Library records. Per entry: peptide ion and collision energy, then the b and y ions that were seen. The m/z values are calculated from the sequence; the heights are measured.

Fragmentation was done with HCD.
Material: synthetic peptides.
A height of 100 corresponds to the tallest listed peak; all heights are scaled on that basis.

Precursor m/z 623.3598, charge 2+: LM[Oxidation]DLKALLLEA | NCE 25
219.10 34 y2
261.13 16 b2
332.18 26 y3
376.15 10 b3
445.27 5 y4
457.77 30 b8²⁺
489.24 9 b4
514.31 38 b9²⁺
578.84 72 b10²⁺
617.33 3 b5
688.37 4 b6
757.48 7 y7
801.45 23 b7
870.57 4 y8
914.54 86 b8
985.59 35 y9
1027.62 100 b9
1132.63 3 y10

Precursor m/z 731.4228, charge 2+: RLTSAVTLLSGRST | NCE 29
120.07 9 y1
207.10 13 y2
270.19 4 b2
365.22 3 b7²⁺
371.24 4 b3
420.22 6 y4
421.76 6 b8²⁺
478.30 6 b9²⁺
507.25 7 y5
620.34 7 y6
628.38 100 b6
671.89 42 b13²⁺
729.43 16 b7
733.42 6 y7
834.47 10 y8
842.51 34 b8
933.54 4 y9
955.59 25 b9
1004.57 6 y10
1042.63 10 b10
1091.61 7 y11
1099.65 9 b11
1192.65 12 y12
1305.74 21 y13

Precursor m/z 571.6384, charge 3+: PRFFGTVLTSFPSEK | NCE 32
147.11 5 y1
230.62 1 y4²⁺
254.16 4 b2
276.16 5 y2
303.16 1 b5²⁺
304.16 2 y5²⁺
353.69 7 b6²⁺
363.19 8 y3
398.20 2 y7²⁺
401.23 2 b3
403.22 7 b7²⁺
454.74 1 y8²⁺
459.76 2 b8²⁺
460.24 95 y4
510.29 4 b9²⁺
548.30 3 b4
605.32 11 b5
607.31 30 y5
694.34 57 y6
706.37 67 b6
795.39 96 y7
805.44 100 b7
908.47 36 y8
918.52 21 b8
1007.54 1 y9
1019.57 2 b9